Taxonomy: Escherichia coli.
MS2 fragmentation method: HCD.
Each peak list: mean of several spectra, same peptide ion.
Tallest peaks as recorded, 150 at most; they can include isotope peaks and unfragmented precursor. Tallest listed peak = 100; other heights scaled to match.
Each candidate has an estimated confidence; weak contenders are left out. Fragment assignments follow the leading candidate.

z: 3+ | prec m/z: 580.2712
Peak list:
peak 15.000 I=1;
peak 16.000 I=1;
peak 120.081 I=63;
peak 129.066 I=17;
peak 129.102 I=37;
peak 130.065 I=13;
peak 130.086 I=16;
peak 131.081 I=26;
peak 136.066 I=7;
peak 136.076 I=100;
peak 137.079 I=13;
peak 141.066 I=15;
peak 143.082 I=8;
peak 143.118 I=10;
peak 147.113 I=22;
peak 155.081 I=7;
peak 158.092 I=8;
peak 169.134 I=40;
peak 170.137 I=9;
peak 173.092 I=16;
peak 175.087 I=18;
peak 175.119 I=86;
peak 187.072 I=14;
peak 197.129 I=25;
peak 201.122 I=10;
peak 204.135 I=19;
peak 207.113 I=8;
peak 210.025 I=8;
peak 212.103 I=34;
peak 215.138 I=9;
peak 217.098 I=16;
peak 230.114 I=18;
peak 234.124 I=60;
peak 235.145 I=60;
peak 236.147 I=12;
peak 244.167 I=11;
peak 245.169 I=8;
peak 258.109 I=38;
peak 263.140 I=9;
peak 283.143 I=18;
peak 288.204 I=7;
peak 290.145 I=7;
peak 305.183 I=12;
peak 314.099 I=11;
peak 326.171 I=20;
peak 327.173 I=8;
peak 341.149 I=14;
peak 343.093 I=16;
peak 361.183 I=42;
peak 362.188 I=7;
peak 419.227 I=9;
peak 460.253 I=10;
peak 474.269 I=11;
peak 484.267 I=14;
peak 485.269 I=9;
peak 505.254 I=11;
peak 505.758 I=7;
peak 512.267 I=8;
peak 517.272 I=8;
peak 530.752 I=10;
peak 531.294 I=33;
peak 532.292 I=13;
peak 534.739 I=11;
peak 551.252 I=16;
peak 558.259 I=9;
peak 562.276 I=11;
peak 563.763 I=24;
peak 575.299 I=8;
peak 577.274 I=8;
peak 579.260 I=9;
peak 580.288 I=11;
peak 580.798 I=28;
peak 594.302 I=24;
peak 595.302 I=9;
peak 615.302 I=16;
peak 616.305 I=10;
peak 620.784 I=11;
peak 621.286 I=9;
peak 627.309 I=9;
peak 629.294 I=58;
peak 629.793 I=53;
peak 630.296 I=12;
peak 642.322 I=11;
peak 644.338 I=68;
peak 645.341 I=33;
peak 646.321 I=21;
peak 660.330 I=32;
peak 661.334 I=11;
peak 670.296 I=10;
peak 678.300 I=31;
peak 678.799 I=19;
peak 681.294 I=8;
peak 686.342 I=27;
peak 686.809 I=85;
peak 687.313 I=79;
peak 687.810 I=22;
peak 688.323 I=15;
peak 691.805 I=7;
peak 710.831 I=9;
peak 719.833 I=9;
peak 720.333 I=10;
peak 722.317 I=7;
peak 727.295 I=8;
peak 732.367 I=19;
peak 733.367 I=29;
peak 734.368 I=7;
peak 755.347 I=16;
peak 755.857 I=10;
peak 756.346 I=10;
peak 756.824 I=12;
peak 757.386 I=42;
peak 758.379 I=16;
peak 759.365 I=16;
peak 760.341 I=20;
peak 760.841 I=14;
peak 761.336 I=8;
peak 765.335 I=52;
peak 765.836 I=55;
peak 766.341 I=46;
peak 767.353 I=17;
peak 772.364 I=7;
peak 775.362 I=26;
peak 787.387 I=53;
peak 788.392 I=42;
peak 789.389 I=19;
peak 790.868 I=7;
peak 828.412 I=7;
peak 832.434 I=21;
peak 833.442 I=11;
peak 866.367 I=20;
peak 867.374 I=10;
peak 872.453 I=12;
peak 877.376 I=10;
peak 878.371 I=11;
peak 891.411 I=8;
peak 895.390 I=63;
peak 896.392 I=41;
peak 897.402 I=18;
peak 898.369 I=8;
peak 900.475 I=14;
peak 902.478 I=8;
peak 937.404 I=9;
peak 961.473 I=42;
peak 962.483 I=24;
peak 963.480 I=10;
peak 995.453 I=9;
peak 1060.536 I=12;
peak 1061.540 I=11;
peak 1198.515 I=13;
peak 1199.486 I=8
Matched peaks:
147.113  y1 +K
204.135  y2 +G
305.183  y3 +T
419.227  y4 +N
644.338  y6 +PQ
759.365  y7 +D
872.453  y8 +L
505.254  y9^2+ +H
562.276  y11^2+ +GG
719.833  y14^2+ +ES(fo)A
755.347  y15^2+ +A
790.868  y16^2+ +A
230.114  b3 +ASA
129.102  y1-18
130.086  y1-17
627.309  y6-17
710.831  y14-18^2+
141.066  b2-18
212.103  b3-18
283.143  b4-18
131.081  a2
505.758  y9^2+ isotope
645.341  y6 isotope
720.333  y14^2+ isotope
755.857  y15^2+ isotope
756.346  y15^2+ 2nd isotope
Peptide candidates: {"ASAAES(fo)AGGHLDPQNTGK": "98%"}
Modifications: formylation on S6
Formula: C70H111N23O29
Intensity explained: 15%
Protein: Superoxide dismutase [Cu-Zn] (sodC, P0AGD1)
Taxon: Escherichia coli
Residues the ladder does not order: A1-S2, E5-A7, P13-Q14